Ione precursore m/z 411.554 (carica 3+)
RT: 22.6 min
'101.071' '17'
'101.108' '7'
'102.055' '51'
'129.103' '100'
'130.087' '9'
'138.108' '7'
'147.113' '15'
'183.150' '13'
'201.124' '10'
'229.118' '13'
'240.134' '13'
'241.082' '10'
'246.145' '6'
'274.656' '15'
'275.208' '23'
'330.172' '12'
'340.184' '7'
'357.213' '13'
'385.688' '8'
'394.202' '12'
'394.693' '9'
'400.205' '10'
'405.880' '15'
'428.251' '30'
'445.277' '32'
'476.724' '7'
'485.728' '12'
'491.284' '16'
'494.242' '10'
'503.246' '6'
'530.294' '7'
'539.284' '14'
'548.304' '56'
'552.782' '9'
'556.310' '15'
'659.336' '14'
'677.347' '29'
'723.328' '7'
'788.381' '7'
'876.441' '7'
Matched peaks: {"101.07": "imm Q", "101.11": "a1", "102.06": "imm E", "129.10": "y1-H2O", "130.09": "y1-NH3", "138.11": "y2 2+", "147.11": "y1", "201.12": "internal VE-CO", "229.12": "internal VE", "246.15": "y4 2+", "274.66": "y5 2+", "275.21": "y2", "330.17": "y6-H2O 2+", "340.18": "b3-NH3", "357.21": "b3", "394.20": "y7-H2O 2+", "394.69": "y7-NH3 2+", "405.88": "parent-NH3 3+", "428.25": "b4", "491.28": "y4", "494.24": "y9-H2O 2+", "503.25": "y9 2+", "530.29": "y5-H2O", "539.28": "b5-NH3", "548.30": "y5", "552.78": "y10 2+", "556.31": "b5", "659.34": "y6-H2O", "677.35": "y6", "788.38": "y7-NH3", "876.44": "y8"}
Proposed peptides:
1) KVEAQEGSEKK (confidence 99%)
Modified residues: none; Chemical formula: C51H89N15O20; Share of listed intensity explained: 84%; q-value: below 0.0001; Protein: Small ribosomal subunit protein uS19 (rpsS, P66493); Order not shown by the fragments: S8-E9

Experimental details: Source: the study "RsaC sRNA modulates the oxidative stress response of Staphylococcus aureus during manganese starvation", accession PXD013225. Material from Staphylococcus aureus was analysed. Experimental condition: material: cytoplasmic proteins; method: label-free nanoLC-MS/MS. Protease used: trypsin.